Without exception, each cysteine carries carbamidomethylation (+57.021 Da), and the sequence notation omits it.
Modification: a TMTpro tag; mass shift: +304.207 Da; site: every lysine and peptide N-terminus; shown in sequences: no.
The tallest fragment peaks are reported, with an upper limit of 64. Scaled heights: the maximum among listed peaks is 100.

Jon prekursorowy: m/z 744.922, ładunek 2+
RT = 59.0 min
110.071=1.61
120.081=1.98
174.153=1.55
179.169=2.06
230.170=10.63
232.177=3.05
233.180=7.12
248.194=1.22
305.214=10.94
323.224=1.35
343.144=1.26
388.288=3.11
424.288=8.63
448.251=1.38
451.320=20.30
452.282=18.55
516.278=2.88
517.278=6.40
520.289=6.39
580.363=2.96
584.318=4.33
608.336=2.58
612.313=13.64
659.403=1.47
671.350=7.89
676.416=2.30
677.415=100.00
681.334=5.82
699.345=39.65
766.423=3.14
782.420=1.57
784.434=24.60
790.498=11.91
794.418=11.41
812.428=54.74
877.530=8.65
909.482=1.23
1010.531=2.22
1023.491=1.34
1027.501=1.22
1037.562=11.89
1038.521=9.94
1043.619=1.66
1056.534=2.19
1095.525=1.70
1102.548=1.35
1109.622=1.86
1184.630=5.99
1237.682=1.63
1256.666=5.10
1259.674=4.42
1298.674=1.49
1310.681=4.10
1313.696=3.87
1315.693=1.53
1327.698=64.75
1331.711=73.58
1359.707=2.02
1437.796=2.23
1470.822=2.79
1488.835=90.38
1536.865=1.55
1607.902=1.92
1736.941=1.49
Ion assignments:
ion	m/z
y1	451.320
y2	580.363
y3	677.415
y4	790.498
y5	877.530
y6	1037.562
b1	452.282
b2	612.313
b3	699.345
b4	812.428
b5	909.482
b6	1038.521
y3-H2O	659.403
b3-H2O	681.334
b4-H2O	794.418
a1	424.288
a2	584.318
a3	671.350
a4	784.434
a6	1010.531
p	1488.835
immonium F	120.081
cleaved tag	305.214
Rank 1: FCSLPEK (high, 99%)
Bonds covered: 6 of 6
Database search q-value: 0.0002
From protein: Tripeptidyl-peptidase 2 (Tpp2, Q64560)
Protein positions: 709-715
Measured neutral mass: 1487.829 Da
Order taken from the database: none

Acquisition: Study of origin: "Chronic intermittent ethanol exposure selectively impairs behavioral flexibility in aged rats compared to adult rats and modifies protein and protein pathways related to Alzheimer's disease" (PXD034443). Taxon: Rattus norvegicus. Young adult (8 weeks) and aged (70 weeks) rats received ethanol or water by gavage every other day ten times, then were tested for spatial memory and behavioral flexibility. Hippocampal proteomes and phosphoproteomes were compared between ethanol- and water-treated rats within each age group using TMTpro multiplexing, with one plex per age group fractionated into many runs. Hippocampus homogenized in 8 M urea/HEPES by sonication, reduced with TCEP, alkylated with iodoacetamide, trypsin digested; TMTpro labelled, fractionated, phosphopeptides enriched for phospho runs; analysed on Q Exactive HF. Protease for the digest: trypsin. Spectra from Q Exactive HF.